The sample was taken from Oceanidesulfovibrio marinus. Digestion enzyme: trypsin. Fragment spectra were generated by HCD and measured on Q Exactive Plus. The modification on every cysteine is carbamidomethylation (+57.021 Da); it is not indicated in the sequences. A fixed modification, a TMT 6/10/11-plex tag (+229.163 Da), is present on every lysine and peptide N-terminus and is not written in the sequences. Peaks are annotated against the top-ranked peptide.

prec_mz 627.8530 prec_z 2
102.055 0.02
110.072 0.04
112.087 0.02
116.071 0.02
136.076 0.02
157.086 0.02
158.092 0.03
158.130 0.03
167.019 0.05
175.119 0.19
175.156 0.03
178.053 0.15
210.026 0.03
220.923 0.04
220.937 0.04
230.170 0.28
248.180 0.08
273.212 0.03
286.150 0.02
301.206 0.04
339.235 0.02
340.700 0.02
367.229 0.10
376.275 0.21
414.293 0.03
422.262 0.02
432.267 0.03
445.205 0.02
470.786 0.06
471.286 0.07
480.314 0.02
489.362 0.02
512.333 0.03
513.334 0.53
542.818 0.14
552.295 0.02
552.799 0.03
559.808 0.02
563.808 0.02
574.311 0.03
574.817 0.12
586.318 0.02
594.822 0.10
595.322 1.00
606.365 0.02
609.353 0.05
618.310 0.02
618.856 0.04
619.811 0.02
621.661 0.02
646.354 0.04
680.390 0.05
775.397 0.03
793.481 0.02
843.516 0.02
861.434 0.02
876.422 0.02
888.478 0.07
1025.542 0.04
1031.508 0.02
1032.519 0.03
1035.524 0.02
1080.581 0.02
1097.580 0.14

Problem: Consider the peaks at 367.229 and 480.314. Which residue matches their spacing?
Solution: The residue matching the gap of 113.085 is leucine or isoleucine (L/I), residue mass 113.084.

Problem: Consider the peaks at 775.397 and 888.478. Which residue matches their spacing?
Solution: The interval measures 113.081 and matches leucine or isoleucine (L/I), residue mass 113.084.

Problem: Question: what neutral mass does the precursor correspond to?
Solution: 1253.691 Da, from (m/z − 1.00728) × 2.

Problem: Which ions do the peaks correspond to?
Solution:
230.170  whole tag
175.119  y1
367.229  b1
888.478  y8
609.353  b3
680.390  b4
110.072  immonium H
618.856  parent-H2O++
646.354  y6
158.092  y1-NH3
775.397  y7
340.700  b4++
112.087  immonium R-NH3
480.314  b2
339.235  a1
793.481  b5
1080.581  b8
445.205  y4-NH3
286.150  y2-H2O
102.055  immonium E

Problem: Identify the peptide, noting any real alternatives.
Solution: HLEAITGER 99%

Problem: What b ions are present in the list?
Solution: b1, b2, b3, b4, b5 and b8.

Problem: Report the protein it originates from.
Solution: Phosphoenolpyruvate synthase (E8L03_12115, A0ABX6NG78), residues 90 to 98 (shared; other genes: 1).

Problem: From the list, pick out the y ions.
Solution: y1, y6, y7 and y8.

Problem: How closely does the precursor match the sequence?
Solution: Since the calculated m/z is 627.8538, the error works out to -1.3 ppm.